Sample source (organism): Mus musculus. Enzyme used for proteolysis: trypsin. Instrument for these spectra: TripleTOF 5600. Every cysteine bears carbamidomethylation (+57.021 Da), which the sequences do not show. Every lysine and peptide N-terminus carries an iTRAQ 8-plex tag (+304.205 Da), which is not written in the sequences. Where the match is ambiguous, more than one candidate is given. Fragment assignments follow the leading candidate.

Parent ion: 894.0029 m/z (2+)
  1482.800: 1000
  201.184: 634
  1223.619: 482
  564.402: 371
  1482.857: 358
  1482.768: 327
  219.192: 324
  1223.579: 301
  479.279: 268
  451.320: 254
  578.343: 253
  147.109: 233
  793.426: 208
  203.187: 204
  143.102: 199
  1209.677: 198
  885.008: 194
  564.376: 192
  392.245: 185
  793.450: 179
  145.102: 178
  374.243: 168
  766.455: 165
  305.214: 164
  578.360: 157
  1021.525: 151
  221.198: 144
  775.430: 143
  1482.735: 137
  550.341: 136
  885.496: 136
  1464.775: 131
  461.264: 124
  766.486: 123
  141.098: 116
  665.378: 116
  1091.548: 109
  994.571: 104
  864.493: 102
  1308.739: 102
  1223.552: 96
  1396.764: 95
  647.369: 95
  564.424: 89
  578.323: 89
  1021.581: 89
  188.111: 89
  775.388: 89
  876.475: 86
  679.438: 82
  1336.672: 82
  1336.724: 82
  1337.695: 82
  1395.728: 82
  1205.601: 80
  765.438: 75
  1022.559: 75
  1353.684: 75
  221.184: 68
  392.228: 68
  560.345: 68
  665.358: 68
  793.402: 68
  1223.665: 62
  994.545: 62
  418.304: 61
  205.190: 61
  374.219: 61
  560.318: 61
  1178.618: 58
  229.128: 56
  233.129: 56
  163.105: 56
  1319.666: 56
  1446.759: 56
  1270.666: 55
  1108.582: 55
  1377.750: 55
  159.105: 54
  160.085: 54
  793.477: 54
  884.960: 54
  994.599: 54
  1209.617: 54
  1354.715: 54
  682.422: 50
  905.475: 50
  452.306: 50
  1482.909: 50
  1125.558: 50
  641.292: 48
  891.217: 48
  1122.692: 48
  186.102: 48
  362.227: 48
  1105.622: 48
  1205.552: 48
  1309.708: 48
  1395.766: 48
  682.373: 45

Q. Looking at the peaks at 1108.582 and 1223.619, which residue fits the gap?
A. They sit 115.037 apart, and that matches aspartate (D) (residue mass 115.027).

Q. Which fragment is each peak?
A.
intact tag 305.214
b1 392.245
y1 451.320
b2-18 461.264
b2 479.279
a3 550.341
b3-18 560.345
y2 564.402
b3 578.343
b4-18 647.369
b4 665.378
y3 679.438
a5 765.438
y4 766.455
b5-18 775.430
b5 793.426
parent-18^2 885.008
parent-17^2 885.496
y6 994.571
b8-17 1091.548
y7-17 1105.622
b8 1108.582
b9-18 1205.601
y8 1209.677
b9 1223.619
y9 1308.739
b10-17 1319.666
b10 1336.672
y10-18 1377.750
y10 1395.766

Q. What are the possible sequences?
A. SSVSQVESDLK
How sure: 99%

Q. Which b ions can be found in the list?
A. b1, b2, b3, b4, b5, b8, b9 and b10.

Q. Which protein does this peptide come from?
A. Cytoskeleton-associated protein 4 (Ckap4, Q8BMK4), residues 514 to 524.

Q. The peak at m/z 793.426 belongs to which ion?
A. The annotation at m/z 793.426 is b5, which stands for the first 5 residues (SSVSQ), charge 1+.